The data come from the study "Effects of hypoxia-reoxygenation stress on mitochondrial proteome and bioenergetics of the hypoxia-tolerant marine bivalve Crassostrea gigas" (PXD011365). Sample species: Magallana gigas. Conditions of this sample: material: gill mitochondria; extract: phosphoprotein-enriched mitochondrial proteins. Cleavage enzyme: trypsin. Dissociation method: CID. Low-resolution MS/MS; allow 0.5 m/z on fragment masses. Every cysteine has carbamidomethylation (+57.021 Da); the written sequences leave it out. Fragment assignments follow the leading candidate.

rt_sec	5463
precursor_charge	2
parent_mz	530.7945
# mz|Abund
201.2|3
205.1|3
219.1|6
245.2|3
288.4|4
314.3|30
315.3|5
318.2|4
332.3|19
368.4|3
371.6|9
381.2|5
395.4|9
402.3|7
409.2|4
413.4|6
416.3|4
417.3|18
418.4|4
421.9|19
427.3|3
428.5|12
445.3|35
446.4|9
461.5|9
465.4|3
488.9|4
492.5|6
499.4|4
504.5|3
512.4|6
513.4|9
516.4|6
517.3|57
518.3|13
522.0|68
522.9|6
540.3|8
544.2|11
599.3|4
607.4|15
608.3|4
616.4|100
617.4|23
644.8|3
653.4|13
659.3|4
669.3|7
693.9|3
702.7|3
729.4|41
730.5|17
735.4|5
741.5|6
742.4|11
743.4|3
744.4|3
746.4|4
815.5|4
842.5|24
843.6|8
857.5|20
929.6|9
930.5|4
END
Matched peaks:
- y3 +NLR, 402.3
- y4 +D, 517.3
- y5 +V, 616.4
- y6 +L, 729.4
- y7 +L, 842.5
- y7²⁺, 421.9
- y8 +S, 929.6
- b2 +MS, 219.1
- b3 +L, 332.3
- b4 +L, 445.3
- b5 +V, 544.2
- b6 +D, 659.3
- y5-NH3, 599.3
- b2-H2O, 201.2
- b3-H2O, 314.3
- b4-H2O, 427.3
- a4, 417.3
- a5, 516.4
- p-H2O²⁺, 522.0
- b4 iso1, 446.4
- y4 iso1, 518.3
- y5 iso1, 617.4
- y6 iso1, 730.5
- y7 iso1, 843.6
- y8 iso1, 930.5
Best candidate: MSLLVDNLR
Estimated probability: 99%
Competing matches: none in contention
Modifications: none | Formula: C45H81N13O14S | Error: -0.2 ppm | Matched intensity: 69% | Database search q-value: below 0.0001 | Neutral mass: 1059.574 Da